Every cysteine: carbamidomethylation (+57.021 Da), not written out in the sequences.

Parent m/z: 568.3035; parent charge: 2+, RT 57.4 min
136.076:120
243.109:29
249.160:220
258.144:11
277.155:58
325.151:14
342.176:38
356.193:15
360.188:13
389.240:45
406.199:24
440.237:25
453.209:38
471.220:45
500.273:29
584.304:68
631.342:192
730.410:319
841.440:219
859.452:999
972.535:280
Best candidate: YLEVNQLEK
Certainty: 99%
Elemental formula: C51H82N12O17; Monoisotopic mass: 1134.5921 Da; Error: +0.3 ppm; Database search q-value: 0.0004; From protein: Lumican (LUM, P51884); Protein's organism: Homo sapiens; Specificity: one end was not made by the enzyme; Residues the ladder does not order: N5-Q6, L7-K9
Assignments:
y3 389.240
y5 631.342
y6 730.410
y7 859.452
y8 972.535
b2 277.155
b3 406.199
y2-H2O 258.144
y4-NH3 500.273
y7-H2O 841.440
a2 249.160
internal NQ 243.109
internal VNQ 342.176
internal NQL 356.193
internal EVNQ 471.220
Y immonium 136.076

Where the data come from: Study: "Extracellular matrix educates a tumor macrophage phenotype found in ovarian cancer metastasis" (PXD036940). The biological source of the sample is Homo sapiens. Conditions of this sample: clinical group: ovarian cancer metastasis; extract: ECM enrichment, urea solubilization, trypsin digest. Cleaved with trypsin. Source instrument: Q Exactive.